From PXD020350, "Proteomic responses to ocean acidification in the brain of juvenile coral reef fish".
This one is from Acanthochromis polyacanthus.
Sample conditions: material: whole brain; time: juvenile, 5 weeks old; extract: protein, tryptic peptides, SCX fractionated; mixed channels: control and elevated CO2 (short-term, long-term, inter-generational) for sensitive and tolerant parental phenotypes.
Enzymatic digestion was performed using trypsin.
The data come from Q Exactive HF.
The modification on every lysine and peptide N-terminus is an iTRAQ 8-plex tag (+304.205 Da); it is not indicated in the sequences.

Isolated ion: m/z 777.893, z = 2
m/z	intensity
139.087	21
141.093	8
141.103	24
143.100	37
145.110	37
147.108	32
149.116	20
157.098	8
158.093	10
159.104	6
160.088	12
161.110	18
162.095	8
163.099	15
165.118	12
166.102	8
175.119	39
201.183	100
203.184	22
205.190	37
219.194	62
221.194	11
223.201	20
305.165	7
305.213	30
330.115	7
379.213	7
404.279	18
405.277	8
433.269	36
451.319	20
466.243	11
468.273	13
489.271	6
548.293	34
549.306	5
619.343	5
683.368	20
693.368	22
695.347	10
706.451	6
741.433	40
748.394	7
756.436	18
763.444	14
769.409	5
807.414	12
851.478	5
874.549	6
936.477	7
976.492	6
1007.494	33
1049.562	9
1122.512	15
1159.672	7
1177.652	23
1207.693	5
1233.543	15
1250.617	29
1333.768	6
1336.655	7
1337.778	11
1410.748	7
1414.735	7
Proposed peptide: QDAENNLSGFR
Confidence in the match: 0.99
Modified residues: only the fixed ones; Elemental formula: C58[13C]7H103N20[15N]O23; Intensity explained: 24%; Order not shown by the fragments: N6-L7, G9-F10
Peak assignments: 158.09 -> y1-NH3, 175.12 -> y1, 305.17 -> y2-NH3, 305.21 -> cleaved tag, 379.21 -> y3, 405.28 -> a1, 433.27 -> b1, 466.24 -> y4, 548.29 -> b2, 619.34 -> b3, 693.37 -> y6, 807.41 -> y7, 1007.49 -> y9, 1122.51 -> y10